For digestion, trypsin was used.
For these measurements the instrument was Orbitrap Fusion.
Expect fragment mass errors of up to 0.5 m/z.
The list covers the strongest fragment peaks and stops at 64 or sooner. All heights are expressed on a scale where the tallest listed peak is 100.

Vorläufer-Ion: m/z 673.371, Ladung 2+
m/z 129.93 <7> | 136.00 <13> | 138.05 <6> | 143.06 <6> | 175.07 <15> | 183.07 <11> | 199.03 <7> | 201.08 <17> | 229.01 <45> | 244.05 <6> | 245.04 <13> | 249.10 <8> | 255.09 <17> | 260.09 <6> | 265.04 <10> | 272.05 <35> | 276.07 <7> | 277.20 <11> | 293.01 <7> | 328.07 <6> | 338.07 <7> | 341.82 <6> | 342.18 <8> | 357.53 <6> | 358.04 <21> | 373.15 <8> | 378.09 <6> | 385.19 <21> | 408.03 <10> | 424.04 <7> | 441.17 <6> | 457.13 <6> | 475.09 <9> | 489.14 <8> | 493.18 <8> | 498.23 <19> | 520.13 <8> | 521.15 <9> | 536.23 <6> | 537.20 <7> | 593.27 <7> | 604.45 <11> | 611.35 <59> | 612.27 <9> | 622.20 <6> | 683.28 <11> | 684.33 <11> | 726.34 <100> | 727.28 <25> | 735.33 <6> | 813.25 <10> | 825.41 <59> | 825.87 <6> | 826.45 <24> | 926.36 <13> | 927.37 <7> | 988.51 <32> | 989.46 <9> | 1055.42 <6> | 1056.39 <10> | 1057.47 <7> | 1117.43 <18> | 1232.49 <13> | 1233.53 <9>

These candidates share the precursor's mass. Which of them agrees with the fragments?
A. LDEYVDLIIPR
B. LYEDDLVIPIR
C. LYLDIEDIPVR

The answer is LDEYVDLIIPR, option A. A count of matched b and y ions gives 14 for A, 7 for B and 3 for C.

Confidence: 0.99
Matched peaks: 136.00 [imm(Y)], 175.07 [y1], 201.08 [a2], 229.01 [b2], 255.09 [y2-NH3], 272.05 [y2], 358.04 [b3], 385.19 [y3], 493.18 [a4], 498.23 [y4], 521.15 [b4], 593.27 [y5-H2O], 611.35 [y5], 612.27 [y5 iso1], 726.34 [y6], 727.28 [y6 iso1], 735.33 [b6], 825.41 [y7], 988.51 [y8], 989.46 [y8 iso1], 1056.39 [b9-H2O], 1117.43 [y9], 1232.49 [y10], 1233.53 [y10 iso1]